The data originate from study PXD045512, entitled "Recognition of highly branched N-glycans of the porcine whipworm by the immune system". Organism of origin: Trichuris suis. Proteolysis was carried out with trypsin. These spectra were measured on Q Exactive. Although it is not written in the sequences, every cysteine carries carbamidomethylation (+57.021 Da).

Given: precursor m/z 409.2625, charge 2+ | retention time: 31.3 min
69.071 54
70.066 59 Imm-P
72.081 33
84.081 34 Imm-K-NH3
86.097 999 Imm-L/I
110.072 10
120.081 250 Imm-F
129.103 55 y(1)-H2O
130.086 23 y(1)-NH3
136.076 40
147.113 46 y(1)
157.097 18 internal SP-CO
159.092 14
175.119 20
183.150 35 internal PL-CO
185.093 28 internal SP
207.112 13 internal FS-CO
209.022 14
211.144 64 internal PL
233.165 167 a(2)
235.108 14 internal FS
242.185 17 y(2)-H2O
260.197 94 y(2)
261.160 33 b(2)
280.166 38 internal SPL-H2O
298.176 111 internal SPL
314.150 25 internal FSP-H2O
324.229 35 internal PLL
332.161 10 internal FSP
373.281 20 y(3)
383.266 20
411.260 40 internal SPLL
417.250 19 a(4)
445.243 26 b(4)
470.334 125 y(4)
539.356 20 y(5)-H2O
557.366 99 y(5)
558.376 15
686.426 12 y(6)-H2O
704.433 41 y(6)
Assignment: IFSPLLK (99%)
Modified residues: none
Error: -0.6 ppm
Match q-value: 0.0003
Measured neutral mass: 816.510 Da
Order not shown by the fragments: none